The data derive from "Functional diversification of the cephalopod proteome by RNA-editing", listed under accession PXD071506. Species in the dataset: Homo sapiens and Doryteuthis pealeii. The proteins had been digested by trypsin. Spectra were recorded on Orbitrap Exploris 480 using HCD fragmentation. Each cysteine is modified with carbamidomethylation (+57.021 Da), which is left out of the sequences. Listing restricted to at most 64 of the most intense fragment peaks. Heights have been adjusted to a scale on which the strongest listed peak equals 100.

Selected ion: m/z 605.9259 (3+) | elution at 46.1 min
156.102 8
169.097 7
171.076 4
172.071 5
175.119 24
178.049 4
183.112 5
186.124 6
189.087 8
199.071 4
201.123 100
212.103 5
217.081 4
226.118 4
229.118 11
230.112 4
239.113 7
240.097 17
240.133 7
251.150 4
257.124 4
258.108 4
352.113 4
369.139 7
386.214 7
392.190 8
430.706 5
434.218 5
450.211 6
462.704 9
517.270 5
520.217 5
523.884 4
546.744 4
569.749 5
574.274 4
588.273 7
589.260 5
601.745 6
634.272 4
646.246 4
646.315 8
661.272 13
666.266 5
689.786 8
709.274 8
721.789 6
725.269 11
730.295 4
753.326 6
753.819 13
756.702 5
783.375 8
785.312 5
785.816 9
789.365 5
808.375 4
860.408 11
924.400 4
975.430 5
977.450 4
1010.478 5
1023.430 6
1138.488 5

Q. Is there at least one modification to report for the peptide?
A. Yes, it is modified: oxidation on M13.

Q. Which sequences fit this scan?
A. DIQQEYDAKCDQM(ox)R
P(correct): 0.99

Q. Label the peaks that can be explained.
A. [(175.119, "y1"), (201.123, "a2"), (229.118, "b2"), (230.112, "int QE-CO"), (240.097, "int QE-H2O"), (257.124, "int QQ"), (258.108, "int QE"), (386.214, "y3-CH4SO"), (430.706, "y7-CH4SO^2"), (450.211, "y3"), (462.704, "y7^2"), (520.217, "y8^2"), (569.749, "y9-CH4SO^2"), (601.745, "y9^2"), (634.272, "y10-CH4SO^2"), (661.272, "y5-CH4SO"), (666.266, "y10^2"), (721.789, "y11-NH3^2"), (725.269, "y5"), (730.295, "y11^2"), (785.816, "y12-NH3^2"), (789.365, "y6-CH4SO"), (924.400, "y7"), (975.430, "y8-CH4SO"), (1138.488, "y9-CH4SO")]

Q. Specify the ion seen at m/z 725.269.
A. The ion at m/z 725.269 is y5, corresponding to the last 5 residues (CDQMR), charge 1+.

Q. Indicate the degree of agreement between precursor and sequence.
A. m/z calculated: 605.9261. Resulting error: -0.3 ppm.